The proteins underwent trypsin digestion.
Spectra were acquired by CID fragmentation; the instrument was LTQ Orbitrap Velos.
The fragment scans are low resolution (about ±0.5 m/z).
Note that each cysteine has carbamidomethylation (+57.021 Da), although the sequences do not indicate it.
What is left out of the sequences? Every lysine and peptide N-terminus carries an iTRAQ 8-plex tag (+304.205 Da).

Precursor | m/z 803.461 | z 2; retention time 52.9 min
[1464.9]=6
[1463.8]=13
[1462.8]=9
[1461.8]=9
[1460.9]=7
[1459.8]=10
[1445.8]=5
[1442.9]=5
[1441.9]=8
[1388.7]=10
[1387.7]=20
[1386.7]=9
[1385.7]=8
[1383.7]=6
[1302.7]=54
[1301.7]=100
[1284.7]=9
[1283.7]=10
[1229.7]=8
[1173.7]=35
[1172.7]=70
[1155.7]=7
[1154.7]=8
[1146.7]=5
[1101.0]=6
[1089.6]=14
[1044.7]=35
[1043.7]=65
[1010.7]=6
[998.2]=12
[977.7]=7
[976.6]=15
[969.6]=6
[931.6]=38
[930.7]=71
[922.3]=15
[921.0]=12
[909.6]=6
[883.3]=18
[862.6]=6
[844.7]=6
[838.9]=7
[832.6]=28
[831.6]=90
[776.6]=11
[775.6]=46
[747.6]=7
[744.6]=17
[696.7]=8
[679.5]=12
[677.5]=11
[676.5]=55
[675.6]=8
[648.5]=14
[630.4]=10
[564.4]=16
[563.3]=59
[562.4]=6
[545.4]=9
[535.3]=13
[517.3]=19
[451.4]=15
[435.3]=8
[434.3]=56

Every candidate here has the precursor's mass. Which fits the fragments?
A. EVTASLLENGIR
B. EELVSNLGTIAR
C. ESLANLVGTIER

EELVSNLGTIAR, listed as B. b and y ions matched in the spectrum: 3 for A, 15 for B and 4 for C.

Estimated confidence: 99%
Matched peaks: y5 517.3, y6 630.4, y7 744.6, y8 831.6, y9 930.7, y10 1043.7, y11 1172.7, b1 434.3, b2 563.3, b3 676.5, b4 775.6, b5 862.6, b6 976.6, b7 1089.6, b8 1146.7, y11-H2O 1154.7, b2-H2O 545.4, b5-H2O 844.7, b9-H2O 1229.7, a2 535.3, a3 648.5, a4 747.6, b1 isotope 435.3, b2 isotope 564.4, b3 isotope 677.5, b4 isotope 776.6, y8 isotope 832.6, y9 isotope 931.6, b6 isotope 977.7, y10 isotope 1044.7, y11 isotope 1173.7